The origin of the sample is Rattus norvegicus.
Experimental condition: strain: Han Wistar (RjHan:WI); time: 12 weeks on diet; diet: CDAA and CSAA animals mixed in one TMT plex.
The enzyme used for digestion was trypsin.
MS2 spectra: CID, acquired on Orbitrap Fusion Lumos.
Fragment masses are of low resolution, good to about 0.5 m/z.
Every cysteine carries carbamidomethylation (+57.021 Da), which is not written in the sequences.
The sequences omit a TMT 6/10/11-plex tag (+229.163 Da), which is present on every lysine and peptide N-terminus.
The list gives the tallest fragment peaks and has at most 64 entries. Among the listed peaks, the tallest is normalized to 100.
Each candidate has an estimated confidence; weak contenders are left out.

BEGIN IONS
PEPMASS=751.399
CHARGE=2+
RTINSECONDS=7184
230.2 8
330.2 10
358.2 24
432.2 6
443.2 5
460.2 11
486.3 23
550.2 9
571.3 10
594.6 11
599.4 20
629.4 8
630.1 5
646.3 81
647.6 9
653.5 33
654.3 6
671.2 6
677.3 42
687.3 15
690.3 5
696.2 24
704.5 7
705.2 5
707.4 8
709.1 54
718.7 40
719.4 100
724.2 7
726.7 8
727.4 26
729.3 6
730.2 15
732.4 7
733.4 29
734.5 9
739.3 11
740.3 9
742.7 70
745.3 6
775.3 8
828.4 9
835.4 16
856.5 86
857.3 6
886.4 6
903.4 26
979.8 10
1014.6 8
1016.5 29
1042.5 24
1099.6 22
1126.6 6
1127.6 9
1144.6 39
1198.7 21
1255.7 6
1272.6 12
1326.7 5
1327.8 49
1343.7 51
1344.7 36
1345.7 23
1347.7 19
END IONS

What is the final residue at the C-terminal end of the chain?
Arginine (R)

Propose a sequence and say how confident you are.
{"QQLQEWGVER": "near certain, 99%"}

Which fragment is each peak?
{"460.2": "y4", "646.3": "y5", "775.3": "y6", "903.4": "y7", "1016.5": "y8", "1144.6": "y9", "358.2": "b1", "486.3": "b2", "599.4": "b3", "727.4": "b4", "856.5": "b5", "1042.5": "b6", "1099.6": "b7", "1198.7": "b8", "1327.8": "b9", "629.4": "y5-NH3", "886.4": "y7-NH3", "1126.6": "y9-H2O", "1127.6": "y9-NH3", "330.2": "a1", "571.3": "a3", "1014.6": "a6", "742.7": "precursor-H2O^2+", "857.3": "b5 isotope"}